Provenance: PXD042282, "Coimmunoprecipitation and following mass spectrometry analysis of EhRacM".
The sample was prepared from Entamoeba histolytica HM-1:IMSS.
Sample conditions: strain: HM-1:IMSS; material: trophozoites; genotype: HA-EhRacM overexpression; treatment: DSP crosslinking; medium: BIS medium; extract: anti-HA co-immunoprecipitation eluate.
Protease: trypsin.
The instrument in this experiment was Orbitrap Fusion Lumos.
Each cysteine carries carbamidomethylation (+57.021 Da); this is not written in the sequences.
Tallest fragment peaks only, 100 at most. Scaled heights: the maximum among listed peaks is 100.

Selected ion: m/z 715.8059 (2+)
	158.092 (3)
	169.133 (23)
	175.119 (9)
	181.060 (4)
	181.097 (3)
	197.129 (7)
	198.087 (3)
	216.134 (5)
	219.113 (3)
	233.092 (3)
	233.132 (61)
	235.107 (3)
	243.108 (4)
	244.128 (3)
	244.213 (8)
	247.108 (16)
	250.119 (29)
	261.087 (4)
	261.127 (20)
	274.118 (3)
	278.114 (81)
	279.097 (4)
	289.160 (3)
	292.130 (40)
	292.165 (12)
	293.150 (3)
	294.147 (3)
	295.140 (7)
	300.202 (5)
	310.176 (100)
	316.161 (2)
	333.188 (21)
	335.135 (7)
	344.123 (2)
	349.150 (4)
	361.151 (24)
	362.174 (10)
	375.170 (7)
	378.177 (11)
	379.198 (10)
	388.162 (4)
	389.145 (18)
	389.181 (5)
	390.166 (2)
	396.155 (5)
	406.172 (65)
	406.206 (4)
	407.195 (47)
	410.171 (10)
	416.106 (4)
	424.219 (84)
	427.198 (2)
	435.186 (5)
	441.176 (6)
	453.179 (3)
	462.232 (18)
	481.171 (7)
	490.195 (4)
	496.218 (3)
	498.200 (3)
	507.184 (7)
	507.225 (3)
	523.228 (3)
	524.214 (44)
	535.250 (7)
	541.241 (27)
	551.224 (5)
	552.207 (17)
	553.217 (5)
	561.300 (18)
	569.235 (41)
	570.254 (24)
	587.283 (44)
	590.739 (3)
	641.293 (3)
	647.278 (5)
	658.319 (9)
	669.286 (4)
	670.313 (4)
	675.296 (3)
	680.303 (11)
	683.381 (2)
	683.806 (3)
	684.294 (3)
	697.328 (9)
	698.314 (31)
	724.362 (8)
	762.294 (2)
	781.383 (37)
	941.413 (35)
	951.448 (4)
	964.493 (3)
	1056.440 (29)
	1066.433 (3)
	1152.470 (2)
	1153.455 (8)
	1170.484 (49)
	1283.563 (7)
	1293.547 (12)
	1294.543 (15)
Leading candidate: M(ox)LNDCGYVEGTR
Est. probability: 0.99
Mods: oxidation on M1
Formula: C57H91N17O22S2
Monoisotopic mass: 1429.5966 Da
Mass error: +0.5 ppm
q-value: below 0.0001
From protein: PIWI, putative (EHI_125650, C4LVV2)
Location: 752-763
Taxon: Entamoeba histolytica
Observed mass: 1429.597 Da
What each peak is:
| m/z | ion |
|---|---|
| 158.09 | y_1-NH3+ |
| 175.12 | y_1+ |
| 197.13 | b_2-CH4SO+ |
| 233.13 | a_2+ |
| 261.13 | b_2+ |
| 316.16 | y_3-NH3+ |
| 333.19 | y_3+ |
| 375.17 | b_3+ |
| 462.23 | y_4+ |
| 490.20 | b_4+ |
| 561.30 | y_5+ |
| 683.81 | precursor-CH4SO++ |
| 724.36 | y_6+ |
| 781.38 | y_7+ |
| 941.41 | y_8+ |
| 1056.44 | y_9+ |
| 1152.47 | y_10-H2O+ |
| 1153.46 | y_10-NH3+ |
| 1170.48 | y_10+ |
| 1283.56 | y_11+ |